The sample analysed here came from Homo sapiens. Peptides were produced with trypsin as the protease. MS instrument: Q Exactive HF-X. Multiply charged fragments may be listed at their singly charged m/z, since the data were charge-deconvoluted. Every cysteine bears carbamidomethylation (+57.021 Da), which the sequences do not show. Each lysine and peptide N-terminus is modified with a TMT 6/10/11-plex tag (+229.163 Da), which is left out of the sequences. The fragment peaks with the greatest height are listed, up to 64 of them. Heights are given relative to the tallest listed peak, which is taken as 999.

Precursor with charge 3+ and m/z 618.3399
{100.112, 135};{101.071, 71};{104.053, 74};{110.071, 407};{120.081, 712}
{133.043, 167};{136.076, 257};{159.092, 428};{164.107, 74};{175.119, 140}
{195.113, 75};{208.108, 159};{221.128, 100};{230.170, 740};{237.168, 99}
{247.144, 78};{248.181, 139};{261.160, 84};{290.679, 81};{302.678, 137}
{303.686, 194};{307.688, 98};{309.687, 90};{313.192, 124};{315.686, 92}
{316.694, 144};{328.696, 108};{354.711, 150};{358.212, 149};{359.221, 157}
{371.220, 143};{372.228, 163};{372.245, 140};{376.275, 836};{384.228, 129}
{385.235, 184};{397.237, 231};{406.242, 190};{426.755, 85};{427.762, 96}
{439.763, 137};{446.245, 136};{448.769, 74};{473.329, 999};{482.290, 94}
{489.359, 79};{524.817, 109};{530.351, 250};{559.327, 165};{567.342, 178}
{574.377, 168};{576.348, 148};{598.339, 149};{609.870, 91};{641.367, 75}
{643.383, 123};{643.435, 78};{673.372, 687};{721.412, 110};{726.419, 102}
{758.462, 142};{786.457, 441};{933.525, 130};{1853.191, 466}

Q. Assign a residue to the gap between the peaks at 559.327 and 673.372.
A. Peak-to-peak difference 114.045; matches asparagine (N), residue mass 114.043.

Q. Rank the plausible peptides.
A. ESINLFCWTPK
Est. probability: 99%

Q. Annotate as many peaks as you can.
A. y2 473.33; y1 376.28; whole tag 230.17; imm(F) 120.08; b4 673.37; b5 786.46; imm(W) 159.09; y3 574.38; imm(C(cam)) 133.04; b3 559.33; a5 758.46; b2 446.25; b6 933.53; y2++ 237.17

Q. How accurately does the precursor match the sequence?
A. Expected m/z 618.3392; deviation +1.1 ppm.

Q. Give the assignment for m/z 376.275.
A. The identity of the m/z 376.275 peak is y1: the last residue (K), charge 1+.